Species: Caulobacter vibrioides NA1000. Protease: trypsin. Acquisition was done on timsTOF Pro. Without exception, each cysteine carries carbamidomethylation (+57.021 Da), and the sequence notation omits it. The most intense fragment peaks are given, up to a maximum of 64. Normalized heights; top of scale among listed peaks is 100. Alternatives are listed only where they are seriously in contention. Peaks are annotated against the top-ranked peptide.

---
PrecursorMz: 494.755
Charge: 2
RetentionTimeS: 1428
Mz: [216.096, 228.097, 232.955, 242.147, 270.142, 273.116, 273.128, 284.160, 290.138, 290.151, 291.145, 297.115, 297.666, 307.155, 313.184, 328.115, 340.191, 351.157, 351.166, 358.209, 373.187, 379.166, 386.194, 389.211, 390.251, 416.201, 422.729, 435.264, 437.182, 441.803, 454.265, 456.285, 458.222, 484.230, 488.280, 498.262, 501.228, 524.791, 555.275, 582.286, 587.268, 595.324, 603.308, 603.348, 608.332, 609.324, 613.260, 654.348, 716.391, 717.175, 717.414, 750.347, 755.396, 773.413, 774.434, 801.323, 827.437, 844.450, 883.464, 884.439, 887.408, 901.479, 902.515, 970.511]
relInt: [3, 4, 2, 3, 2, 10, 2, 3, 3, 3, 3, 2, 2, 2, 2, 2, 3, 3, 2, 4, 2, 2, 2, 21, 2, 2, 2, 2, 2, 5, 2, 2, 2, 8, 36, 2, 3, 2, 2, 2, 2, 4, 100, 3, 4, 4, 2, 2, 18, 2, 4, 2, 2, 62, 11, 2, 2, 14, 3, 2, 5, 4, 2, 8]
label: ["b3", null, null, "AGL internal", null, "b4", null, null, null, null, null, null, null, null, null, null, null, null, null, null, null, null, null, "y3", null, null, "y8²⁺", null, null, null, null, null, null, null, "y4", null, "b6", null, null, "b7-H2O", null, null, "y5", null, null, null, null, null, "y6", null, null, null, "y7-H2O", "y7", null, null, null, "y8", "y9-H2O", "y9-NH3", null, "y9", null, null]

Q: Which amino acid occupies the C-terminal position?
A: R = arginine.

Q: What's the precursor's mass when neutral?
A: 987.495 Da, found by subtracting 1.00728 from the m/z and multiplying the difference by 2.

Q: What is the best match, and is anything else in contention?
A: SGAGLDVVDR
How sure: confident

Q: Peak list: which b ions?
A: b3, b4 and b6.

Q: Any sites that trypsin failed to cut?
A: Zero missed sites.

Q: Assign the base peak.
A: At m/z 603.308 the ion is y5, which denotes the last 5 residues (DVVDR), charge 1+.

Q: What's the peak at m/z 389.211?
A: Ion y3 is the peak at m/z 389.211: the last 3 residues (VDR), charge 1+.